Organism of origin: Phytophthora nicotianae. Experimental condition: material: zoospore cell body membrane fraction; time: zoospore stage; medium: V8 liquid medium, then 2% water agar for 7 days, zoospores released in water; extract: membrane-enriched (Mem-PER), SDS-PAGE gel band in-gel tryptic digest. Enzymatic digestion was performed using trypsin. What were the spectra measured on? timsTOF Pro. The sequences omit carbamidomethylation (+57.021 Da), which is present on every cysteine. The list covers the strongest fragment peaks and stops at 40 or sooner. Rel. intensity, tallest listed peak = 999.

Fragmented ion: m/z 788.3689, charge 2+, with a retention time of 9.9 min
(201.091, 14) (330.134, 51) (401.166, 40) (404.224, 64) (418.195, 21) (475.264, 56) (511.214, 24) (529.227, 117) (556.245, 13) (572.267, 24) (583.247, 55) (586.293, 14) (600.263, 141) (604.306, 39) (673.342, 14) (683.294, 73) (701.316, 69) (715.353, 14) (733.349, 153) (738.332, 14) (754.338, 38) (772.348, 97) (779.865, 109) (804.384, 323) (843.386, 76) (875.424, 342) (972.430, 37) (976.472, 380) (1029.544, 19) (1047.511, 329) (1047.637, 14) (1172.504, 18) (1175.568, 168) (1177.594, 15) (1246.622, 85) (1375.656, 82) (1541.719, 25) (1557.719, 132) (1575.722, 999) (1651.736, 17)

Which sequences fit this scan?
AEEAQATAAEEAQTR
Conf.: high

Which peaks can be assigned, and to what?
| m/z | ion |
|---|---|
| 330.134 | b3 |
| 401.166 | b4 |
| 404.224 | y3 |
| 475.264 | y4 |
| 511.214 | b5-H2O |
| 529.227 | b5 |
| 572.267 | a6 |
| 586.293 | y5-H2O |
| 600.263 | b6 |
| 604.306 | y5 |
| 683.294 | b7-H2O |
| 701.316 | b7 |
| 733.349 | y6 |
| 754.338 | b8-H2O |
| 772.348 | b8 |
| 804.384 | y7 |
| 843.386 | b9 |
| 875.424 | y8 |
| 972.430 | b10 |
| 976.472 | y9 |
| 1047.511 | y10 |
| 1172.504 | b12 |
| 1175.568 | y11 |
| 1375.656 | y13 |
| 1575.722 | precursor |

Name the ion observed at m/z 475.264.
m/z 475.264, ion y4, the last 4 residues (AQTR), charge 1+.